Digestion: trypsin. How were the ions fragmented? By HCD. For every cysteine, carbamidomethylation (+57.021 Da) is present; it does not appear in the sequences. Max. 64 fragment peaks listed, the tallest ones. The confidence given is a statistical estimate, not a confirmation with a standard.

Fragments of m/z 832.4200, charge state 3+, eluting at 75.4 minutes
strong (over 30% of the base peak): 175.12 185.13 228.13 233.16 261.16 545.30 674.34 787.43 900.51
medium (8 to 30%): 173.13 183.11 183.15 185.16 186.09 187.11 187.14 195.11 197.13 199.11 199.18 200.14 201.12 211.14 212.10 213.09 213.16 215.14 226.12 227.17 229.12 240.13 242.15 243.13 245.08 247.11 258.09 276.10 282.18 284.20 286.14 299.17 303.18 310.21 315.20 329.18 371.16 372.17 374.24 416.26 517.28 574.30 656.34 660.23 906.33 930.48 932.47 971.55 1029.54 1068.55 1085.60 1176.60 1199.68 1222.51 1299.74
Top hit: FLLPASDCEYTLNALLEELQR, probability 0.99
PTMs: only the fixed ones
Formula: C111H175N27O36S
Monoisotopic mass: 2494.2414 Da
Share of listed intensity explained: 68%
Backbone bonds with an ion: 12 of 20
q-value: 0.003
Order taken from the database: F1-L2, P4-Y10, T11-L12
Annotated peaks:
m/z 175.12: y(1)
m/z 183.15: int LP-CO
m/z 185.13: int AL
m/z 186.09: int NA
m/z 187.14: int TL-CO
m/z 197.13: int TL-H2O
m/z 199.18: int LL-CO
m/z 200.14: int LN-CO
m/z 211.14: int LP
m/z 215.14: int TL
m/z 227.17: int LL
m/z 228.13: int LN
m/z 233.16: a(2)
m/z 242.15: int LQ
m/z 243.13: int LE
m/z 261.16: b(2)
m/z 282.18: int LPA
m/z 299.17: int LNA
m/z 303.18: y(2)
m/z 329.18: int TLN
m/z 371.16: int PASD
m/z 372.17: int LEE
m/z 374.24: b(3)
m/z 416.26: y(3)
m/z 545.30: y(4)
m/z 656.34: y(5)-H2O
m/z 660.23: int PASDCE
m/z 674.34: y(5)
m/z 787.43: y(6)
m/z 900.51: y(7)
m/z 971.55: y(8)
m/z 1068.55: y(9)-NH3
m/z 1085.60: y(9)
m/z 1299.74: y(11)